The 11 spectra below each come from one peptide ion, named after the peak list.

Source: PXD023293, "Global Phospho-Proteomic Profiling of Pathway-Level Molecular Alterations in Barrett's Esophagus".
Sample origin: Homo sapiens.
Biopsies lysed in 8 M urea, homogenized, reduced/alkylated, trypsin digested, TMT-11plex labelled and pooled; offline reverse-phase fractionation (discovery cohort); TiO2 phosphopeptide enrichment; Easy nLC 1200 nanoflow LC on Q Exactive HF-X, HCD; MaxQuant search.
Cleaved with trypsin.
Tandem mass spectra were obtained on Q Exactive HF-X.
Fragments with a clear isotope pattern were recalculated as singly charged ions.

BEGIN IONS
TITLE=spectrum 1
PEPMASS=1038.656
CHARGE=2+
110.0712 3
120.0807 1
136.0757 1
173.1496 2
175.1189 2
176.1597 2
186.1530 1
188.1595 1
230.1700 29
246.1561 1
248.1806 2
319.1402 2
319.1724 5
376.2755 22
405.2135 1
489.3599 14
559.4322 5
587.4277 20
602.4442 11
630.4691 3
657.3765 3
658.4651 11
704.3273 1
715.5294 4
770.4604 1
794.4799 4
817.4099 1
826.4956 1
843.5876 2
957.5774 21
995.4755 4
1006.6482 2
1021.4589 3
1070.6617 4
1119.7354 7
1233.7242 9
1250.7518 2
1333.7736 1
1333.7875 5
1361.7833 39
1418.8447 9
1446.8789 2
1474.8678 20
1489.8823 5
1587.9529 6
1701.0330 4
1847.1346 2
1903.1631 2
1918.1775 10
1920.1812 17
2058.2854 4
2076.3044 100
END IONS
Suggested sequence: [TMT6plex]-K[TMT6plex]APSDLYQIILK[TMT6plex]
Conf.: 0.99
Runners-up: none
Elemental formula: C89[13C]12H169N18[15N]3O24; Source protein: Calpain-1 catalytic subunit (CAPN1, P07384)
Matched peaks: precursor+ at 2076.30, b8+ at 1361.78, tag ion at 230.17, y1+ at 376.28, b5+ at 957.58, b1+ at 587.43, b9+ at 1474.87, y2+ at 489.36, b2+ at 658.47, y3+ at 602.44, y10+ at 1418.84, b7+ at 1233.72, y7+ at 1119.74, b10+ at 1587.95, y11+ at 1489.88, a1+ at 559.43, a8+ at 1333.79, y4+ at 715.53, b6+ at 1070.66, b11+ at 1701.03, b10++ at 794.48, a2+ at 630.47, y5+ at 843.59, a9+ at 1446.88, y6+ at 1006.65, int(LYQ) at 405.21, Y immonium at 136.08, int(PSDLYQ) at 704.33

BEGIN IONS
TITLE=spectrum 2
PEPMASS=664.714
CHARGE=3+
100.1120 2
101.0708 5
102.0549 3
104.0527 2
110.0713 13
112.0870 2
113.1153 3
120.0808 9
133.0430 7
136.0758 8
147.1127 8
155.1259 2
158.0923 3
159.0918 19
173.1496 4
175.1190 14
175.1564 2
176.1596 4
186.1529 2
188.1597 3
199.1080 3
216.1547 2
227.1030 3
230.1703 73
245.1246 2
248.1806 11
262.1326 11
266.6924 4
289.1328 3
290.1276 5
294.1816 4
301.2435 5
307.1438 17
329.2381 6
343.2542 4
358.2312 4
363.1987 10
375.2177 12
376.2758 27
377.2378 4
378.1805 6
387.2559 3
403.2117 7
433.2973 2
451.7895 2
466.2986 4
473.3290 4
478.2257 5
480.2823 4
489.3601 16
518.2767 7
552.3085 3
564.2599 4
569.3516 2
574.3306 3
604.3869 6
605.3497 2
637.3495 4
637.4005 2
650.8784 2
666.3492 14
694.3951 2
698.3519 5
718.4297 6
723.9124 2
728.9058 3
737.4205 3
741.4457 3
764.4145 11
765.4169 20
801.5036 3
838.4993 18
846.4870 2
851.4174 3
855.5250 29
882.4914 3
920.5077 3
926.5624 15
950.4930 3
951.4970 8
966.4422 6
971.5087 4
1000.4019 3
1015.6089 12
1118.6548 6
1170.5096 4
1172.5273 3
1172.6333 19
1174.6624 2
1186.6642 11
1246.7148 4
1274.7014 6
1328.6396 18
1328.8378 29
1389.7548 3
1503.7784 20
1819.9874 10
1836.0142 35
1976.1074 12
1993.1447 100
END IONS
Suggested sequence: [TMT6plex]-WK[TMT6plex]QNMQNDIK[TMT6plex]
Conf.: 0.90
Runners-up: none
Elemental formula: C80[13C]12H149N20[15N]3O23S; Source protein: Sorting nexin-7 (SNX7, Q9UNH6)
Matched peaks: tag ion at 230.17, y1+ at 376.28, b8+ at 1503.78, W immonium at 159.09, y2+ at 489.36, b4+ at 1015.61, b6+ at 1274.70, y4+ at 718.43, y3+ at 604.39, Q immonium at 101.07, a6+ at 1246.71, y3-NH3++ at 294.18, b2++ at 387.26, y5+ at 846.49, M immonium at 104.05

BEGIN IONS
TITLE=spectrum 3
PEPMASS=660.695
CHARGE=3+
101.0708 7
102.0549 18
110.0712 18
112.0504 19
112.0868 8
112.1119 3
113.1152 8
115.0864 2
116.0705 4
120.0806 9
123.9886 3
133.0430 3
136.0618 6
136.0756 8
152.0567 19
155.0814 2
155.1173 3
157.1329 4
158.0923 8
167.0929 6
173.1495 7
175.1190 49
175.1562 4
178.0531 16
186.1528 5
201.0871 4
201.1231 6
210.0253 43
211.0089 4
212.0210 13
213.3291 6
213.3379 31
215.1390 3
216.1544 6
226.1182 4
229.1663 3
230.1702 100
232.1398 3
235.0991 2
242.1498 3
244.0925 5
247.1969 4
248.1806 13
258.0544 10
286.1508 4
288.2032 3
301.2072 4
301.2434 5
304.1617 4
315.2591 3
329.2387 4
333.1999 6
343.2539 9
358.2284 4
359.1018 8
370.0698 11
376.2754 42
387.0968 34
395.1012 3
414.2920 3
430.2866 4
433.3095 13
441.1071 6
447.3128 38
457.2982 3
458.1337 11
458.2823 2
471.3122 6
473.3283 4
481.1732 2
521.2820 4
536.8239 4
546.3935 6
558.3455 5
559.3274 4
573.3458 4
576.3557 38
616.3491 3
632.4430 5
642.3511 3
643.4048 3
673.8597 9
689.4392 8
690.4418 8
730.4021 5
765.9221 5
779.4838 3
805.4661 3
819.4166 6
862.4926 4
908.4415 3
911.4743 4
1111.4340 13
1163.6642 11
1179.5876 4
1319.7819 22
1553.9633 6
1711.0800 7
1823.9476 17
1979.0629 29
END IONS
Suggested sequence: [TMT6plex]-INEEK[TMT6plex]C[Carbamidomethyl]NLAFQR
Conf.: 0.90
Runners-up: none
Elemental formula: C80[13C]8H144N22[15N]2O25S; Source protein: GRIP and coiled-coil domain-containing protein 2 (GCC2, Q8IWJ2)
Matched peaks: tag ion at 230.17, y1+ at 175.12, E immonium at 102.05, F immonium at 120.08, b1+ at 343.25, b7++ at 673.86, y1-NH3+ at 158.09, R-NH3 immonium at 112.09, Q immonium at 101.07, y11++ at 819.42, b9++ at 765.92, a3+ at 558.35, b8++ at 730.40, b5++ at 536.82, y2-NH3+ at 286.15, y4+ at 521.28, a1+ at 315.26, C(cam) immonium at 133.04, b2+ at 457.30, y7+ at 908.44

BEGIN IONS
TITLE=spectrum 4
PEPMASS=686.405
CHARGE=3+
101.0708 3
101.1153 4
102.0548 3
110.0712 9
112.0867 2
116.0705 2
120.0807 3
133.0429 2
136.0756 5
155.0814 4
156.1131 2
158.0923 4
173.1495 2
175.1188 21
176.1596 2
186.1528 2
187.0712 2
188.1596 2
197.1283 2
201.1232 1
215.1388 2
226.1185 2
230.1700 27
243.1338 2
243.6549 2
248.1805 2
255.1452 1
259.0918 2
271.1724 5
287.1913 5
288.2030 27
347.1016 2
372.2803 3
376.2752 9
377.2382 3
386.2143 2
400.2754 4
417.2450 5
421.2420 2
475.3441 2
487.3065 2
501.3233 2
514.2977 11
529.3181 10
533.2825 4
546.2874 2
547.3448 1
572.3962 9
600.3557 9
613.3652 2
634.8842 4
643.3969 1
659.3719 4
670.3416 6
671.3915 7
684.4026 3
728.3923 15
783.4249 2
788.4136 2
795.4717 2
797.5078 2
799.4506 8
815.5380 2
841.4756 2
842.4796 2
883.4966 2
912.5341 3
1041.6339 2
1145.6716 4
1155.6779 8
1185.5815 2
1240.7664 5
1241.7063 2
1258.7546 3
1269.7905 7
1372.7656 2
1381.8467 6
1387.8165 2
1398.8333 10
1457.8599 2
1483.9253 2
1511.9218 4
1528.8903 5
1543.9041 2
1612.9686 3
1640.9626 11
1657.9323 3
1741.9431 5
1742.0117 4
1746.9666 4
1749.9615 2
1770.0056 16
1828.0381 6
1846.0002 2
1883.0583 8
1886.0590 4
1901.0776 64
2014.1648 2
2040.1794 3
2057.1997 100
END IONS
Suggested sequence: [TMT6plex]-GLEAAQIK[TMT6plex]ELEELR
Conf.: 0.99
Runners-up: none
Elemental formula: C85[13C]8H159N21[15N]2O28; Source protein: Nuclear mitotic apparatus protein 1 (NUMA1, Q14980)
Matched peaks: precursor+ at 2057.20, y2+ at 288.20, tag ion at 230.17, y1+ at 175.12, b12+ at 1770.01, b11+ at 1640.96, b9+ at 1398.83, b3+ at 529.32, b4+ at 600.36, b6+ at 799.45, b8+ at 1269.79, b5+ at 671.39, y3+ at 417.25, y11+ at 1528.89, b1+ at 287.19, y5+ at 659.37, b10+ at 1511.92, y7+ at 1145.67, b2+ at 400.28, y1-NH3+ at 158.09, a12+ at 1742.01, a2+ at 372.28, y8+ at 1258.75, Q immonium at 101.07, b7+ at 912.53, E immonium at 102.05, y12+ at 1657.93, a11+ at 1612.97, y6+ at 788.41, y10+ at 1457.86, a3+ at 501.32, R-NH3 immonium at 112.09, a10+ at 1483.93, y4+ at 546.29, a5+ at 643.40

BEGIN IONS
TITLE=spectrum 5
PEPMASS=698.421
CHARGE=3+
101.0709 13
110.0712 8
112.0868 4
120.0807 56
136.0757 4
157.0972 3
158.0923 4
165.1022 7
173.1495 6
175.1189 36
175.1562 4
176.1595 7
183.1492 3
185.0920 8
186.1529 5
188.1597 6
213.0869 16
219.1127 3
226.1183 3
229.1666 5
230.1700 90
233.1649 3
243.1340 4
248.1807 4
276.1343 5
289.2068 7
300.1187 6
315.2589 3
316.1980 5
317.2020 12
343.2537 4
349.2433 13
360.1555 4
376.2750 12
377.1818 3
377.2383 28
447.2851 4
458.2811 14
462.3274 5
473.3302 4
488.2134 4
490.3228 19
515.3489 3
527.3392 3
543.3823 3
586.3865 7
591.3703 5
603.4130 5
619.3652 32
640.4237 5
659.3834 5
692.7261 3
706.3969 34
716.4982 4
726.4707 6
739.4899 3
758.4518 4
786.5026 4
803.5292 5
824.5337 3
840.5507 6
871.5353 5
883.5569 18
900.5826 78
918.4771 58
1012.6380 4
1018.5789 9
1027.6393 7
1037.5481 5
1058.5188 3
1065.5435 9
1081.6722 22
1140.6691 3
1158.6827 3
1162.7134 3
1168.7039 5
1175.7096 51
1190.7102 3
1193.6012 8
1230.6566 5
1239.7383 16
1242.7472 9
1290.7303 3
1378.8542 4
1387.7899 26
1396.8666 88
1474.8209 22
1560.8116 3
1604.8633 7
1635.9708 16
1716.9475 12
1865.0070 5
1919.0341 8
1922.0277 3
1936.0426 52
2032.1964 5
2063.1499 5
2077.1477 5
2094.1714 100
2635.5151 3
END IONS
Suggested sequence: [TMT6plex]-LDPNNK[TMT6plex]EGPVLILGR
Conf.: 0.90
Runners-up: none
Elemental formula: C88[13C]8H163N23[15N]2O26; Source protein: Peptidyl-glycine alpha-amidating monooxygenase (PAM, P19021)
Matched peaks: tag ion at 230.17, y1+ at 175.12, b2+ at 458.28, b1+ at 343.25, R-NH3 immonium at 112.09, y1-NH3+ at 158.09, b6+ at 1140.67, a1+ at 315.26, a3+ at 527.34, y8+ at 824.53

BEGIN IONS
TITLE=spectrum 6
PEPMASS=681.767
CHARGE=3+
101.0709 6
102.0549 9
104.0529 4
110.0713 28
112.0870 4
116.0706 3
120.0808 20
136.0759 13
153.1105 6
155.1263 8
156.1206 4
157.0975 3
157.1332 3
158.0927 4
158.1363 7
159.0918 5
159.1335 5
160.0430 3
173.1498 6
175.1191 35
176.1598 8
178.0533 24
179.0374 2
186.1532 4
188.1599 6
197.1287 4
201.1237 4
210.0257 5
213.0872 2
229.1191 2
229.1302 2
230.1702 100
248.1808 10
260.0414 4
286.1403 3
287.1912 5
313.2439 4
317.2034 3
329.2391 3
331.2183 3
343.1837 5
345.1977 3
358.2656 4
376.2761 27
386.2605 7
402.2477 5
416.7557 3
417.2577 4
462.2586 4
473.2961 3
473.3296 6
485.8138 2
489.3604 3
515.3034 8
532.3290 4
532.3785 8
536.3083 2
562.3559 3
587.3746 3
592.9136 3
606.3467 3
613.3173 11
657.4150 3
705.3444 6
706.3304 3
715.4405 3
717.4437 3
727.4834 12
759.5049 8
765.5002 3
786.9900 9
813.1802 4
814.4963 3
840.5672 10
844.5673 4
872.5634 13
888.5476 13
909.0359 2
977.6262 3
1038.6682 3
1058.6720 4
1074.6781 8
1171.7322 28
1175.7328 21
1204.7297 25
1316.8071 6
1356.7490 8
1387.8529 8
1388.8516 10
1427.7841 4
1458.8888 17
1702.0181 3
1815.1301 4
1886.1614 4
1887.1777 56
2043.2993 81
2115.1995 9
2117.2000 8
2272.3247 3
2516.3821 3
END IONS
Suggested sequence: [TMT6plex]-GVEK[TMT6plex]PPHLAALILAR
Conf.: 0.99
Runners-up: none
Elemental formula: C89[13C]8H165N23[15N]2O22; Source protein: N-acylneuraminate cytidylyltransferase (CMAS, Q8NFW8)
Matched peaks: tag ion at 230.17, precursor+ at 2043.30, y1+ at 175.12, y11+ at 1171.73, H immonium at 110.07, b10+ at 1458.89, b4+ at 872.56, y7+ at 727.48, b9+ M+1 at 1388.85, y8+ at 840.57, E immonium at 102.05, y10+ at 1074.68, b3+ at 515.30, b9+ at 1387.85, b2+ at 386.26, b8+ at 1316.81, b1+ at 287.19, R-NH3 immonium at 112.09, y1-NH3+ at 158.09, a2+ at 358.27, a4+ at 844.57, y9+ at 977.63, y2-NH3+ at 229.13

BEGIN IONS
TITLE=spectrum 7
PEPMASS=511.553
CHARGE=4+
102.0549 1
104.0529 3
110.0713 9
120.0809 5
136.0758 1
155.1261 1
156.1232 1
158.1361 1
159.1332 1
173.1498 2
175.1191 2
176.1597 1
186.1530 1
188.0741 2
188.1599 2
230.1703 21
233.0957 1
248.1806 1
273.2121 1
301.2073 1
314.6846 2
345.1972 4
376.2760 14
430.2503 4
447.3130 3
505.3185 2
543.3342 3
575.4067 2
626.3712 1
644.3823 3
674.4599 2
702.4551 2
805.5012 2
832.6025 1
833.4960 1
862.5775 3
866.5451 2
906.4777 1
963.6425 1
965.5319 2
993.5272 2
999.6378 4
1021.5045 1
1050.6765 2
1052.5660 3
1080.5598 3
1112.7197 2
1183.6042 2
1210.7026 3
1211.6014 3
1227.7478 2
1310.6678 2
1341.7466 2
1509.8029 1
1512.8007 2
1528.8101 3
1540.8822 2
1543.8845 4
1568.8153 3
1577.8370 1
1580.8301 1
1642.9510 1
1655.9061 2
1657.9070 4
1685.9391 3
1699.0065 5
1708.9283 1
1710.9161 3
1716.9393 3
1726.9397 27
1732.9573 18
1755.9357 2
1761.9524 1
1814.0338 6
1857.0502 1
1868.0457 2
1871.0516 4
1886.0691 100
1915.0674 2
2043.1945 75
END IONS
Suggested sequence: [TMT6plex]-DK[TMT6plex]MC[Carbamidomethyl]SMVK[TMT6plex]K[TMT6plex]
Conf.: 0.90
Runners-up: none
Elemental formula: C77[13C]16H163N17[15N]4O22S3; Source protein: Small ribosomal subunit protein eS1 (RPS3A, P61247)
Matched peaks: precursor+ at 2043.19, tag ion at 230.17, y1+ at 376.28, y8+ at 1699.01, b1+ at 345.20, y6+ at 1210.70, M immonium at 104.05, b6+ at 1211.60, b5+ at 1080.56, a5+ at 1052.57, y5+ at 1050.68, y7+ at 1341.75, b2+ at 702.46, a2+ at 674.46, a3+ at 805.50, b7+ at 1310.67, a6+ at 1183.60, b4+ at 993.53, a4+ at 965.53, y4+ at 963.64, b3+ at 833.50, y3+ at 832.60

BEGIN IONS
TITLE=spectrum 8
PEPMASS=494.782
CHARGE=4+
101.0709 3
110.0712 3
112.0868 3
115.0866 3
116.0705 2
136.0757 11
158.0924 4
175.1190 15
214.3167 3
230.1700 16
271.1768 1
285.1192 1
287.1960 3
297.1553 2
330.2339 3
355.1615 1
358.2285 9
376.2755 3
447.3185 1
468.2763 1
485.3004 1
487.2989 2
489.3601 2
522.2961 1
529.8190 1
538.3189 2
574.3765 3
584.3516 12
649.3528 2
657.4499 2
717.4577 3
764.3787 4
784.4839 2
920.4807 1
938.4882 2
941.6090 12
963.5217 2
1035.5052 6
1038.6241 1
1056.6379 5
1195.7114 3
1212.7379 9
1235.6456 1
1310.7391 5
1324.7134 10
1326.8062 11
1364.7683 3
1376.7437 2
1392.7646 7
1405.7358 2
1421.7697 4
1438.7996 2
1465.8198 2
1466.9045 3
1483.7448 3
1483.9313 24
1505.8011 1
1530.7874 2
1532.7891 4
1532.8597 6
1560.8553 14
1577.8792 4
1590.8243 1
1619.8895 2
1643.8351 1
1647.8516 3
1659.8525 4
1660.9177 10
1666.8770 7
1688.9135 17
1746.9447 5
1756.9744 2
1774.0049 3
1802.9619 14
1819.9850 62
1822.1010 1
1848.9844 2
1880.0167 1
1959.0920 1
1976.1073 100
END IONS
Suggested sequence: [TMT6plex]-GAYQDRDK[TMT6plex]PAQIR
Conf.: 0.99
Runners-up: none
Elemental formula: C80[13C]8H144N24[15N]2O25; Source protein: T-complex protein 1 subunit delta (CCT4, P50991)
Matched peaks: precursor+ at 1976.11, b11+ at 1688.91, tag ion at 230.17, y1+ at 175.12, b10+ at 1560.86, y6+ at 941.61, y5+ at 584.35, Y immonium at 136.08, a11+ at 1660.92, b2+ at 358.23, y8+ at 1212.74, b8+ at 1392.76, a10+ at 1532.86, b7+ at 1035.51, y7+ at 1056.64, y9-NH3+ at 1310.74, b5+ at 764.38, y1-NH3+ at 158.09, a8+ at 1364.77, Q immonium at 101.07, a2+ at 330.23, y8-NH3+ at 1195.71, R-NH3 immonium at 112.09, y4+ at 487.30, b4+ at 649.35, int(PAQ) at 297.16, y10-NH3+ at 1438.80, y2-NH3+ at 271.18, b6+ at 920.48, y7-H2O+ at 1038.62

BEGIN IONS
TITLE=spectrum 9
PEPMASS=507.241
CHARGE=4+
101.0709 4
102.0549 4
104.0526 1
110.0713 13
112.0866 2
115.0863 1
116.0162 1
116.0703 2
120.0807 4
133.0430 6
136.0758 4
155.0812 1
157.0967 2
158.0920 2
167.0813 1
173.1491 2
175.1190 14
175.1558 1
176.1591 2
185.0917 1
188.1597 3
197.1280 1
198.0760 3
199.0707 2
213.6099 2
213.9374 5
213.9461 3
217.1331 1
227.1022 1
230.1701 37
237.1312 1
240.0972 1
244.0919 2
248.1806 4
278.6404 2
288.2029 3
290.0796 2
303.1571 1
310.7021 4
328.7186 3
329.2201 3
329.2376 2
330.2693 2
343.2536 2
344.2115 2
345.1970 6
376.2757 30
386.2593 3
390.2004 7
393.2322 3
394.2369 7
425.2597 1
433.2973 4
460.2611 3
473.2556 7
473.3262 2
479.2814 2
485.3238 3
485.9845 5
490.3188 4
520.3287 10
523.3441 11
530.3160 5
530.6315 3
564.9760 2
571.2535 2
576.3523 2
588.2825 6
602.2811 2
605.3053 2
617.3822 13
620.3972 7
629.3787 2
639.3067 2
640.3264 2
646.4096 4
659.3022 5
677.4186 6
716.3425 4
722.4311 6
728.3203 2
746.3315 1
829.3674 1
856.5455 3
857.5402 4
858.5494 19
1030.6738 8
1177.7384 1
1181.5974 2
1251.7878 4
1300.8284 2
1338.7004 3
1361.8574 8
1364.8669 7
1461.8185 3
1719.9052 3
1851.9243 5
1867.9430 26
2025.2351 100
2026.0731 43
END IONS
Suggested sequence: [TMT6plex]-C[Carbamidomethyl]PDGSTC[Carbamidomethyl]C[Carbamidomethyl]ELPSGK[TMT6plex]
Conf.: 0.90
Runners-up: none
Elemental formula: C76[13C]8H138N20[15N]2O29S3; Source protein: Progranulin (GRN, P28799)
Matched peaks: tag ion at 230.17, y1+ at 376.28, y4+ at 617.38, y3+ at 520.33, b1+ at 390.20, C(cam) immonium at 133.04, b4+ at 659.30, y2+ at 433.30, E immonium at 102.05, b5-H2O+ at 728.32, b3+ at 602.28, b5+ at 746.33, b6-H2O+ at 829.37

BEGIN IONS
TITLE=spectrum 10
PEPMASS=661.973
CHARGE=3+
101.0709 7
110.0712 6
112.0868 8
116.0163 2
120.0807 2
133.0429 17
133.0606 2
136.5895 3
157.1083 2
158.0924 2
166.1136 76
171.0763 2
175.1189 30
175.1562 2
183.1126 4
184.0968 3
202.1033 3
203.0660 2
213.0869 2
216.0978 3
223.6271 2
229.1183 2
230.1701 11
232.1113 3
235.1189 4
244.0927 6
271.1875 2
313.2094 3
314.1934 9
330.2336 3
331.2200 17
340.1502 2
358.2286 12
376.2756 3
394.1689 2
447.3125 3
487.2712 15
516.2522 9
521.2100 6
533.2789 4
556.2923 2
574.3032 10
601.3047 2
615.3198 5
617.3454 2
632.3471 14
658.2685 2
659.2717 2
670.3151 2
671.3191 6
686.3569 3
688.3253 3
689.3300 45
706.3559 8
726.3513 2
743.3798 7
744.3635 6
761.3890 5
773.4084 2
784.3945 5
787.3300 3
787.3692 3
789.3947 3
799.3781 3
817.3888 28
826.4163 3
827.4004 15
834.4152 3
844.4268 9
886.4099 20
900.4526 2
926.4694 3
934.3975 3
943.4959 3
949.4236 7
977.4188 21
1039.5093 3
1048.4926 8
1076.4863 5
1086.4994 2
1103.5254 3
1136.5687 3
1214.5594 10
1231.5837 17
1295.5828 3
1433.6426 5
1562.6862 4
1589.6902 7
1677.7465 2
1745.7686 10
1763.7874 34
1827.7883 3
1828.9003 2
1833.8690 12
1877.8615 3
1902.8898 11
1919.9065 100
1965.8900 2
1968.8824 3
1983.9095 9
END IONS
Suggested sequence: [TMT6plex]-QESDQC[Carbamidomethyl]VM[Oxidation]EVSDRR
Conf.: 0.99
Runners-up: none
Elemental formula: C74[13C]4H131N24[15N]O31S2; Source protein: Trefoil factor 2 (TFF2, Q03403)
Matched peaks: y2++ at 166.11, b4+ at 689.33, y1+ at 175.12, b5+ at 817.39, b6+ at 977.42, C(cam) immonium at 133.04, y2+ at 331.22, y10-CH4SO+ at 1231.58, b2+ at 487.27, y5+ at 632.35, b1+ at 358.23, tag ion at 230.17, b3+ at 574.30, precursor+ at 1983.91, y7-CH4SO+ at 844.43, y4-NH3+ at 516.25, y2-NH3+ at 314.19, a7+ at 1048.49, R-NH3 immonium at 112.09, Q immonium at 101.07, a6+ at 949.42, b12-CH4SO+ at 1589.69, y6-H2O+ at 743.38, int(DQ) at 244.09, b4-H2O+ at 671.32, y6-NH3+ at 744.36, b7+ at 1076.49, y12-CH4SO+ at 1433.64, y5-NH3+ at 615.32, y6+ at 761.39, y4+ at 533.28, y13-CH4SO+ at 1562.69, y2-H2O+ at 313.21, int(DQ-CO) at 216.10, a5+ at 789.39, a1+ at 330.23, y9-CH4SO+ at 1103.53, y8-CH4SO+ at 943.50, y10+ at 1295.58, b5-H2O+ at 799.38, y3++ at 223.63, int(EV) at 229.12, y1-H2O+ at 157.11, b3-H2O+ at 556.29, y1-NH3+ at 158.09, int(SD) at 203.07

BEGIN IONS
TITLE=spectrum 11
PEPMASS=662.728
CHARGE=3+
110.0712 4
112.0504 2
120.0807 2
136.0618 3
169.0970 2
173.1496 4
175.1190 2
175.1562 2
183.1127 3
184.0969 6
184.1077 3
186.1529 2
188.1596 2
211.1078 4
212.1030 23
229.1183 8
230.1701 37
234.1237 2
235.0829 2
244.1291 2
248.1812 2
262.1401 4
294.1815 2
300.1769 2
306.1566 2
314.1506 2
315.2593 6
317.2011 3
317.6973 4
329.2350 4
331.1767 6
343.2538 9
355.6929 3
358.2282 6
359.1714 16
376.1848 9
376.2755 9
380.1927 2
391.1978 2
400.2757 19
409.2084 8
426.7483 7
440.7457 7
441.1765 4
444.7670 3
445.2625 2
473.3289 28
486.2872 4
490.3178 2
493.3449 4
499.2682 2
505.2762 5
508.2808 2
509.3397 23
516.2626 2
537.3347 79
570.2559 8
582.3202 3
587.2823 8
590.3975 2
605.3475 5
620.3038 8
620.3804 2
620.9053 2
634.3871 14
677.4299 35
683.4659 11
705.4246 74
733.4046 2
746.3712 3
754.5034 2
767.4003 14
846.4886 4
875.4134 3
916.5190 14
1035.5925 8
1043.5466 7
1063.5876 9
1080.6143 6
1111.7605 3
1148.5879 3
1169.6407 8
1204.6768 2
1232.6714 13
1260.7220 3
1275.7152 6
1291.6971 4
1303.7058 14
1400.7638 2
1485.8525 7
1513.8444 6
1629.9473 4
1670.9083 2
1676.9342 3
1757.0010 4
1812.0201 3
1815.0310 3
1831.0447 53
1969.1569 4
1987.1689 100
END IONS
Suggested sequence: [TMT6plex]-QQMEEK[TMT6plex]APLPK[TMT6plex]
Conf.: 0.90
Runners-up: none
Elemental formula: C80[13C]12H155N18[15N]3O24S; Source protein: Actin-histidine N-methyltransferase (SETD3, Q86TU7)
Matched peaks: tag ion at 230.17, y2+ at 473.33, b7+ at 1303.71, b6+ at 1232.67, y4+ at 683.47, y1+ at 376.28, a9+ at 1485.85, b1+ at 358.23, b9+ at 1513.84, a7+ at 1275.72, b2+ at 486.29, b4+ at 746.37, b5+ at 875.41, y6+ at 1111.76, y5+ at 754.50, a6+ at 1204.68, b8+ at 1400.76, y7++ at 620.91